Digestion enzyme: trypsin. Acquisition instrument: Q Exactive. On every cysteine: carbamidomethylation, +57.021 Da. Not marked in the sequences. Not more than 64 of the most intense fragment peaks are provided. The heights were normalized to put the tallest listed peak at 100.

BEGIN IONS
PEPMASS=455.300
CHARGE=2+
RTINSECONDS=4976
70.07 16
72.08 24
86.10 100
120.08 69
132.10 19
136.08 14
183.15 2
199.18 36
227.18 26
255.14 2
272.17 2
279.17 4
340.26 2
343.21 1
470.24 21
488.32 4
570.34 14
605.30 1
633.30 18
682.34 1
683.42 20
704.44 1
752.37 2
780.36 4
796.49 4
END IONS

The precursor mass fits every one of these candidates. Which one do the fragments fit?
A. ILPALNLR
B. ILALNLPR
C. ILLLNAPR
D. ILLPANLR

Candidate C. How many b and y ions match? 3 for A, 4 for B, 7 for C and 5 for D.

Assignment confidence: 99%
Ions assigned: 70.07 (immonium P) | 86.10 (immonium L/I) | 199.18 (a2) | 227.18 (b2) | 255.14 (y2-NH3) | 272.17 (y2) | 340.26 (b3) | 343.21 (y3) | 570.34 (y5) | 683.42 (y6) | 796.49 (y7)